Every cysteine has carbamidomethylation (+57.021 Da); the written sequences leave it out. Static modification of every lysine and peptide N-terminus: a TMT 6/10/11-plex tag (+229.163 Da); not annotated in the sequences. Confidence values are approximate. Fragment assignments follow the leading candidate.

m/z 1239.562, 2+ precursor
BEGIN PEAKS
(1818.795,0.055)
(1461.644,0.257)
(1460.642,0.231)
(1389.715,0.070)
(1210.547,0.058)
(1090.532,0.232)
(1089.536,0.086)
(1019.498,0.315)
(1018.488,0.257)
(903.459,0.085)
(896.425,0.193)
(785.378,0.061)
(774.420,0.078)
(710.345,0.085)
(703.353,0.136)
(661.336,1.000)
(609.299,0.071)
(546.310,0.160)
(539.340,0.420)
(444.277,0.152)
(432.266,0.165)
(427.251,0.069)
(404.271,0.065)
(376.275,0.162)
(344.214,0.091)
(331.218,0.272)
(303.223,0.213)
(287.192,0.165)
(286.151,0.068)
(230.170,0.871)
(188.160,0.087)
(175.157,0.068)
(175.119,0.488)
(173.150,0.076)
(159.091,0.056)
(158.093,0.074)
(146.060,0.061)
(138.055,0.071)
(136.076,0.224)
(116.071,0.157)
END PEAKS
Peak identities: 136.08 immonium Y, 158.09 y1-NH3+, 159.09 immonium W, 175.12 y1+, 230.17 whole tag, 286.15 y2-NH3+, 303.22 a1+, 331.22 b1+, 404.27 a2+, 432.27 b2+, 546.31 b3+, 609.30 y4+, 661.34 b4+, 710.35 y5+, 774.42 b5+, 896.43 y6+, 903.46 b6+, 1018.49 b7+, 1019.50 b7+ isotope, 1210.55 y9+, 1460.64 y11+, 1461.64 y11+ isotope
Plausible peptides:
* TTNDLEDSYGQEWTYE(+14.02)QR, probability 85%
Mods: methylation on E16; Backbone bonds with an ion: 12 of 17; Order not fixed by the main ion series: S8-Y9, G10-E12, Y15-Q17

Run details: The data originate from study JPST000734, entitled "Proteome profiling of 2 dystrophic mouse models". Species of origin: Mus musculus. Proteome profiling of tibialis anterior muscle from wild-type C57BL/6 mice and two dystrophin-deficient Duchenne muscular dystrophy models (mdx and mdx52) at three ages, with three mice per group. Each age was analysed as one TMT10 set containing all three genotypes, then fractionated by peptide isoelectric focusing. Enzyme: trypsin. These are HCD spectra acquired on Q Exactive.